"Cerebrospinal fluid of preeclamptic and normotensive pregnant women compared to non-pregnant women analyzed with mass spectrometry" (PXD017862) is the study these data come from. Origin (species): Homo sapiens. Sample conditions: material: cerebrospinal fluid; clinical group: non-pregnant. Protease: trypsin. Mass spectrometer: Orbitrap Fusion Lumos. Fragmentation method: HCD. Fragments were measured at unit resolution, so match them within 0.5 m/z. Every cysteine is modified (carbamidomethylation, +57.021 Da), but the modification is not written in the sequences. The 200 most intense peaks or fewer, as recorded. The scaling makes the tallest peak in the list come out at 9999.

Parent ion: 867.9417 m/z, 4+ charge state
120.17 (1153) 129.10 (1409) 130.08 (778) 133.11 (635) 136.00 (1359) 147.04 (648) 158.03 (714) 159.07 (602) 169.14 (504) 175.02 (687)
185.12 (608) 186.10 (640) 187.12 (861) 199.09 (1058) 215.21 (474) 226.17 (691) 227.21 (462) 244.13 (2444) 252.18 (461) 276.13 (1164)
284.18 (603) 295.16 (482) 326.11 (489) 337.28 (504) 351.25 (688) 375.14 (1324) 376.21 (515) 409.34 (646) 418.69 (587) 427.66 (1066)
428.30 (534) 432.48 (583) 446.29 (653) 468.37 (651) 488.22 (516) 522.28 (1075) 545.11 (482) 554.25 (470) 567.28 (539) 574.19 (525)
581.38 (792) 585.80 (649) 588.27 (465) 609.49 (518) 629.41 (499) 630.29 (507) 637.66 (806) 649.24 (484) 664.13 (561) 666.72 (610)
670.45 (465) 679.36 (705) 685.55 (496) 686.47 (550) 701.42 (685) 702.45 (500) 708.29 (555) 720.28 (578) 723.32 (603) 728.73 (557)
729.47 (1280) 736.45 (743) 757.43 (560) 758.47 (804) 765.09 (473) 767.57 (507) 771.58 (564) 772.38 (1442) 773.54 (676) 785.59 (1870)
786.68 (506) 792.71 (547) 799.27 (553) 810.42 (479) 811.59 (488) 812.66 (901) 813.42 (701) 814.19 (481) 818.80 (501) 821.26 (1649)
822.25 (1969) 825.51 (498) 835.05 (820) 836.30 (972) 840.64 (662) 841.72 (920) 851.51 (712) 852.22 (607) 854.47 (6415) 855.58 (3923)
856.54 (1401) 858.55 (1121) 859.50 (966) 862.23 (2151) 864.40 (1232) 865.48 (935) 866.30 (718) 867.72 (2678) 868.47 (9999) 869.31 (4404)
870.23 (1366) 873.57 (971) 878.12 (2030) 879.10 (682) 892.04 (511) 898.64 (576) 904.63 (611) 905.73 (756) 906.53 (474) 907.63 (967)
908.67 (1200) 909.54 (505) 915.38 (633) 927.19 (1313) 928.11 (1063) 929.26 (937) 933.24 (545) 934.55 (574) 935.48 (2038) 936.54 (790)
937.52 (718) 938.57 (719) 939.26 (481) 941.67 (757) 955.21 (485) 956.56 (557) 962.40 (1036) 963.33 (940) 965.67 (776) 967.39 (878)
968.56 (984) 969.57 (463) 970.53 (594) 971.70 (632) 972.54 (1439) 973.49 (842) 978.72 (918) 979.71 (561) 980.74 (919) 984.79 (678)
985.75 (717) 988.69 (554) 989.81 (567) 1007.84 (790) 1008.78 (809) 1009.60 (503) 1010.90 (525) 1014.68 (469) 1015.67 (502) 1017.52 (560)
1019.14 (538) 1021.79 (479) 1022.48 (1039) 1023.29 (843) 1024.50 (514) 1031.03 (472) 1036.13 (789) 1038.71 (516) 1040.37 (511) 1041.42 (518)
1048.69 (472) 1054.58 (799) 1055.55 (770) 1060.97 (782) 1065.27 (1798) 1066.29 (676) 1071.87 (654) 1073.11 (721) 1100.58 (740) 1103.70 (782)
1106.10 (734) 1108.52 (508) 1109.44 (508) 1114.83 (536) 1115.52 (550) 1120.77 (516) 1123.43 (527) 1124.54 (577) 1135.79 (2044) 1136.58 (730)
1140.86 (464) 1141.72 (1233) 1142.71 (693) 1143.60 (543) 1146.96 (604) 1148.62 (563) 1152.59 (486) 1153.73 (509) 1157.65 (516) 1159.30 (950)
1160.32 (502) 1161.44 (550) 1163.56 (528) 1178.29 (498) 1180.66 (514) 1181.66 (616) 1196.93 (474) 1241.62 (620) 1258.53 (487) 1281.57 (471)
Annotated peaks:
immonium F	120.17
y1	147.04
b2-18	169.14
b2	187.12
b3	284.18
y3	446.29
y6	757.43
b15^2+	822.25
y7	854.47
y7 M+1	855.58
y23^3+	862.23
b16^2+	878.12
y9	1054.58
y10	1141.72
y10 M+1	1142.71
Best candidate: N[Deamidated]APTPQEFREGEDAVIVCDVVSSLPPTIIWK, probability 0.45; alternatively NAPTPQ[Deamidated]EFREGEDAVIVCDVVSSLPPTIIWK, probability 0.20; alternatively NAPTPQEFREGEDAVIVCDVVSSLPPTIIWK selected as M+1, probability 0.15
Protein match: Neural cell adhesion molecule 1 (NCAM1, P13591)
Location: 122-152
Protein's organism: Homo sapiens
Precursor neutral mass: 3467.738 Da